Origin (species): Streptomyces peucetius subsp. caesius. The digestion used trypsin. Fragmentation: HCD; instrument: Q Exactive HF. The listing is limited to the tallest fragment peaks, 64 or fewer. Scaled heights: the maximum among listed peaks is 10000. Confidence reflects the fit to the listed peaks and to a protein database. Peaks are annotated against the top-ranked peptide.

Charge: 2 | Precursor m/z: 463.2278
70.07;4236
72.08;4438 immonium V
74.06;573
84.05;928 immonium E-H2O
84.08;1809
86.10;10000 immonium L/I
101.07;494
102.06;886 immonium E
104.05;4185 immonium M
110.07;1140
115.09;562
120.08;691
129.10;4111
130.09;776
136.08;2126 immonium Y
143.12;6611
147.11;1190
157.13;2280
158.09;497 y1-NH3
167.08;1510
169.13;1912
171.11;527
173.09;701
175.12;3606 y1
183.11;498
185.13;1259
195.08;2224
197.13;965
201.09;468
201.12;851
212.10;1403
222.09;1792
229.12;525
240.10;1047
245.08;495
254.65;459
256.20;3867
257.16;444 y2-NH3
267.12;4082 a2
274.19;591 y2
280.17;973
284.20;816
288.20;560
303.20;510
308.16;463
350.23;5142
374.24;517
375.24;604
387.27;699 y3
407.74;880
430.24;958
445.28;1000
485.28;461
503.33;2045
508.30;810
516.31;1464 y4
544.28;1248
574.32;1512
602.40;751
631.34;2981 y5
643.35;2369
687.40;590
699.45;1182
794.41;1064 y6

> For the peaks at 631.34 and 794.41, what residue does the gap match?
Taking the difference yields 163.07, in agreement with tyrosine (Y), residue mass 163.06.

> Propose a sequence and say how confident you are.
MYDEIVR
How sure: 0.99

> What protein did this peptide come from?
RelA/SpoT family protein (OGH68_06210, A0ABY6I529), residues 277 to 283.

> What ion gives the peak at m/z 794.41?
mz=794.41; ion=y6; description=the last 6 residues (YDEIVR), charge 1+